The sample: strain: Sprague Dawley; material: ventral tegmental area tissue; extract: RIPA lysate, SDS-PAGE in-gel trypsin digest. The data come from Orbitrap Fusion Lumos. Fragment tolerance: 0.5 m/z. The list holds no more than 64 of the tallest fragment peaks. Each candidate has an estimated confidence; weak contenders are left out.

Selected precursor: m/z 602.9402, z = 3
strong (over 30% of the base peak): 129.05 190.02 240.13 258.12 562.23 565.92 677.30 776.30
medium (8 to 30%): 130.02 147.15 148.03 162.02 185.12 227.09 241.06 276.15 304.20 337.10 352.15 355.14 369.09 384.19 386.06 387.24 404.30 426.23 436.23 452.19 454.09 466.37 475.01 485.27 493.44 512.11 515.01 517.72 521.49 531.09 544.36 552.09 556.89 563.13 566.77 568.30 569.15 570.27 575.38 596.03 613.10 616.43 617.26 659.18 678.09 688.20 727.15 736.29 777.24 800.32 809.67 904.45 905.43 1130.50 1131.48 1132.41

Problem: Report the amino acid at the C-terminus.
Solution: It is lysine (K).

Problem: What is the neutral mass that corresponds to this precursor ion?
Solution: Neutral mass: 1805.799 Da; formula: (m/z − 1.00728) × 3.

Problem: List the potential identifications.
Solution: [Acetyl]-M[Oxidation]EQETPEKVDSAQEK
How sure: 0.99

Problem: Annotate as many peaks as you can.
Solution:
147.15 y(1)+
276.15 y(2)+
404.30 y(3)+
562.23 y(5)+
677.30 y(6)+
776.30 y(7)+
904.45 y(8)+
517.72 y(9)++
616.43 y(11)++
809.67 y(14)++
190.02 b(1)+
452.19 b(7)++
129.05 y(1)-H2O+
258.12 y(2)-H2O+
659.18 b(5)-H2O+
162.02 a(1)+
556.89 b(9)-H2O++ or y(10)-H2O++
565.92 y(10)++ or b(9)++
1130.50 b(9)+ or y(10)+
563.13 y(5)+ isotope
777.24 y(7)+ isotope
905.43 y(8)+ isotope

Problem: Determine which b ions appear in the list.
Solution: b1 and b7.

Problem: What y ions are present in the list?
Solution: y1, y2, y3, y5, y6, y7, y8, y9, y11 and y14.